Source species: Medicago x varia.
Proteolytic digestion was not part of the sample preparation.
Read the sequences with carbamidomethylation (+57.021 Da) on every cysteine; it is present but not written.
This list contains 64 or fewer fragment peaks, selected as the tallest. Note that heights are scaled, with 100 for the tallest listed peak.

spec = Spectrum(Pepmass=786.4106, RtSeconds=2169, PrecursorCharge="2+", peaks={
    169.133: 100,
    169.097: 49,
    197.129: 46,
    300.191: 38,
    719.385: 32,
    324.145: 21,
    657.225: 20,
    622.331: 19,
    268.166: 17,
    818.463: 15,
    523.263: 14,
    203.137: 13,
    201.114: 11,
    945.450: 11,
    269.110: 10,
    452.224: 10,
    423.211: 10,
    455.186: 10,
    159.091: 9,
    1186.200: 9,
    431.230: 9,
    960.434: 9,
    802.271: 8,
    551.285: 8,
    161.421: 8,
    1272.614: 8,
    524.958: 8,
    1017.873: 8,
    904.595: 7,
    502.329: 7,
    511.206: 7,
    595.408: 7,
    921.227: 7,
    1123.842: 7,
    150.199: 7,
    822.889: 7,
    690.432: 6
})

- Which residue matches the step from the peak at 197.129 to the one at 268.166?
  The gap comes to 71.037. The residue that fits is alanine (A), residue mass 71.037.

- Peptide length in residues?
  15 amino acid residues.

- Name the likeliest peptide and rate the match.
  PVASGGIHVWHMPAL
Confidence in the match: confident

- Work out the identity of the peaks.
  y2+ (203.137) | y3+ (300.191) | y4+ (431.230) | b2+ (197.129) | b3+ (268.166) | b8+ (719.385) | b9+ (818.463) | b12+ (1272.614) | a2+ (169.133) | int. PA (169.097) | int. WH (324.145) | int. HVW (423.211) | int. WHM (455.186) | Imm-W (159.091)

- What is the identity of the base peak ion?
  mz=169.133; ion=a2+; description=the first 2 residues (PV), charge 1+, minus CO

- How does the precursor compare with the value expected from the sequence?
  The calculated m/z equals 786.4112; accordingly, the error equals -0.8 ppm.